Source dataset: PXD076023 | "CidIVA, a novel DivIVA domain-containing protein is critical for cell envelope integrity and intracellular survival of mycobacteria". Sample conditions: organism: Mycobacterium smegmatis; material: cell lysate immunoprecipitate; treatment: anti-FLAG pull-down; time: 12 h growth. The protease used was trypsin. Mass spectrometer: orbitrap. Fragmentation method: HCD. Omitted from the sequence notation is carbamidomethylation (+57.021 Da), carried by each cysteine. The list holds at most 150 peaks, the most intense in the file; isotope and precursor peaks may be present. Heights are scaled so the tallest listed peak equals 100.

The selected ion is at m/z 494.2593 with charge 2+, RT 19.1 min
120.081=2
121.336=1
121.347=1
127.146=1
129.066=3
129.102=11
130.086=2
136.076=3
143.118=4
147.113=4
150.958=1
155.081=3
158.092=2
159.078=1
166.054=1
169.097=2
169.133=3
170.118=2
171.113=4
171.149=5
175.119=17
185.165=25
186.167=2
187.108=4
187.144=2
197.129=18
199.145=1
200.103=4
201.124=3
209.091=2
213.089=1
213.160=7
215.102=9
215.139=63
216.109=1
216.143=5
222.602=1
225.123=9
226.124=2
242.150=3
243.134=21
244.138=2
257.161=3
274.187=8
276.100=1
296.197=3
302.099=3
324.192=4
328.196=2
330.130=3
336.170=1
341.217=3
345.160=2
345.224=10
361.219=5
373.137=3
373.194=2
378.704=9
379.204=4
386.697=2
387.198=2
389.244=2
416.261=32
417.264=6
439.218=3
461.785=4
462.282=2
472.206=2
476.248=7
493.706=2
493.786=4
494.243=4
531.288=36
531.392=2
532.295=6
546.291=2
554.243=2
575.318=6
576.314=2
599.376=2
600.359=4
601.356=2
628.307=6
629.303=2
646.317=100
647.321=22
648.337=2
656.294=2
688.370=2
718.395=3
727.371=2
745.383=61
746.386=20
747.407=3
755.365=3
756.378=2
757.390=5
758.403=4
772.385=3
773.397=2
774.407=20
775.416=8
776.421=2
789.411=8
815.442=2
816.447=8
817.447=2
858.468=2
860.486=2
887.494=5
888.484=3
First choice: ELVDDAAVR
Estimated confidence: 0.99
Modifications: none; Chemical formula: C41H70N12O16; Calculated mass: 986.5033 Da; Share of listed intensity explained: 67%; Cleavages seen: 8 of 8; Observed mass: 986.504 Da
Assigned peaks: 175.119 = y1; 274.187 = y2; 345.224 = y3; 416.261 = y4; 531.288 = y5; 646.317 = y6; 745.383 = y7; 373.194 = y7++; 858.468 = y8; 243.134 = b2; 158.092 = y1-NH3; 257.161 = y2-NH3; 328.196 = y3-NH3; 628.307 = y6-H2O; 727.371 = y7-H2O; 225.123 = b2-H2O; 324.192 = b3-H2O; 439.218 = b4-H2O; 554.243 = b5-H2O; 215.139 = a2; 143.118 = internal AV-CO; 171.113 = internal AV; 185.165 = internal LV-CO; 187.108 = internal VD-CO; 213.160 = internal LV; 215.102 = internal VD; 242.150 = internal AAV; 302.099 = internal DDA; 330.130 = internal VDD; 373.137 = internal DDAA; 186.167 = internal LV-CO M+1; 216.143 = a2 M+1; 226.124 = b2-H2O M+1; 244.138 = b2 M+1; 417.264 = y4 M+1; 532.295 = y5 M+1; 647.321 = y6 M+1; 746.386 = y7 M+1